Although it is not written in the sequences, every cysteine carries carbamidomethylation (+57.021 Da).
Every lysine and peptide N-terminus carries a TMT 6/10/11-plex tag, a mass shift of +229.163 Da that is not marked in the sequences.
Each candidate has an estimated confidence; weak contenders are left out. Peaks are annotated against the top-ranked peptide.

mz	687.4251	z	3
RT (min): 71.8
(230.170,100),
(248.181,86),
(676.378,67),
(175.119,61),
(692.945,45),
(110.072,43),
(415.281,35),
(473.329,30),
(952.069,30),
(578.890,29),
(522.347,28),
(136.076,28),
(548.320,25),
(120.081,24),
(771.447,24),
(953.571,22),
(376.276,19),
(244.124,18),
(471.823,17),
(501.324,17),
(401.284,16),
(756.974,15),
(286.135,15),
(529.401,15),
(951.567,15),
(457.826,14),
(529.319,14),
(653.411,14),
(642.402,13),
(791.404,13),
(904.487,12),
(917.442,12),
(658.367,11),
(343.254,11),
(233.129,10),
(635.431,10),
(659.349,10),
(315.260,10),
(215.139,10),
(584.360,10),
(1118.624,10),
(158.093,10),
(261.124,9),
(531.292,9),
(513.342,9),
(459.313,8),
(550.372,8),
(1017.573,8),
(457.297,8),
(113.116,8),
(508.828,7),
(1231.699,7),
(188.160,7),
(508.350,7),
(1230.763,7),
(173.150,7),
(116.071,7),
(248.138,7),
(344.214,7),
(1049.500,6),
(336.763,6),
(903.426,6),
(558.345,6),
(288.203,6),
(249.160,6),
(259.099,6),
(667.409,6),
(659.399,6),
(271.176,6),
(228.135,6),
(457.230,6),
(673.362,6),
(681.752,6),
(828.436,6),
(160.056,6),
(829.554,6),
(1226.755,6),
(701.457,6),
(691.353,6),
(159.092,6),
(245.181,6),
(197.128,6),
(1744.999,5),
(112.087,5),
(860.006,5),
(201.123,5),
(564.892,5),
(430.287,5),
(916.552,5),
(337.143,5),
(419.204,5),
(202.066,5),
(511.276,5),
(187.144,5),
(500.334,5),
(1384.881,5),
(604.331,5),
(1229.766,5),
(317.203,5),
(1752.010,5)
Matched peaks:
175.119: y1
288.203: y2
548.320: y4
676.378: y5
791.404: y6
904.487: y7
1017.573: y8
1118.624: y9
1231.699: y10
343.254: b1
829.554: b3
415.281: b3++
471.823: b4++
522.347: b5++
578.890: b6++
635.431: b7++
1384.881: b8
692.945: b8++
756.974: b9++
158.093: y1-NH3
271.176: y2-NH3
531.292: y4-NH3
659.349: y5-NH3
513.342: b5-H2O++
315.260: a1
681.752: prec-NH3+++
112.087: immonium R-NH3
136.076: immonium Y
230.170: whole tag
Top candidate: LKELTLLDQPYIR
P(correct): 0.99
Bond coverage: 10 of 12
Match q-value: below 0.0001
Source protein: Elongation factor Ts (tsf, Q31K58)
Species: Synechococcus elongatus
Residues the ladder does not order: K2-E3, P10-Y11

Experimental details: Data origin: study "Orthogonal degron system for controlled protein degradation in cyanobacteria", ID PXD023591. Organism(s): Synechococcus elongatus PCC 7942 = FACHB-805. Protease: trypsin.